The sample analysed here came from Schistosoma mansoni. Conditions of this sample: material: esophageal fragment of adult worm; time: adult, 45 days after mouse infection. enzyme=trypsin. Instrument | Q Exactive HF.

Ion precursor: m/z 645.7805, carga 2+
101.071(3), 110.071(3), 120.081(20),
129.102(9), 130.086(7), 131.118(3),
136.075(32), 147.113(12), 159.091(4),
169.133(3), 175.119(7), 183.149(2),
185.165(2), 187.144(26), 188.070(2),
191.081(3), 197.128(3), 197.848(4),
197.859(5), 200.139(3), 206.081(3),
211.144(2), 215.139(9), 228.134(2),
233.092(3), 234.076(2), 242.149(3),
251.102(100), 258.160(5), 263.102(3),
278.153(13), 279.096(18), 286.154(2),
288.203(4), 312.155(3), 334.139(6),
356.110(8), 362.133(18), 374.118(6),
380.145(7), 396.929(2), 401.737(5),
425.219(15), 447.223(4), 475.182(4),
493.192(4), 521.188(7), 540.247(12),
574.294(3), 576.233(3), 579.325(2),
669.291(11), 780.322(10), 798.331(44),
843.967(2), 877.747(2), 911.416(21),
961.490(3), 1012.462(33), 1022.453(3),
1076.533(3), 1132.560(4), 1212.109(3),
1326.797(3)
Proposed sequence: DYTIEEDFMK
How sure: almost certain, 99%
Also possible: none
Modifications: none | Chemical formula: C57H83N11O21S | Calculated monoisotopic mass: 1289.5486 Da | Precursor error: -1.6 ppm | Explained intensity: 77% | Backbone bonds with an ion: 8 of 9 | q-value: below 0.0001 | Measured neutral mass: 1289.546 Da | Residues the ladder does not order: D1-Y2
Peak annotations: 120.08 Imm-F; 129.10 y1-H2O; 130.09 y1-NH3; 136.08 Imm-Y; 147.11 y1; 187.14 TI-CO internal; 197.13 TI-H2O internal; 215.14 TI internal; 251.10 a2; 263.10 DF internal; 278.15 y2; 279.10 b2; 356.11 EED-H2O internal; 362.13 b3-H2O; 374.12 EED internal; 380.15 b3; 425.22 y3; 521.19 EEDF internal; 540.25 y4; 669.29 y5; 780.32 y6-H2O; 798.33 y6; 911.42 y7; 1012.46 y8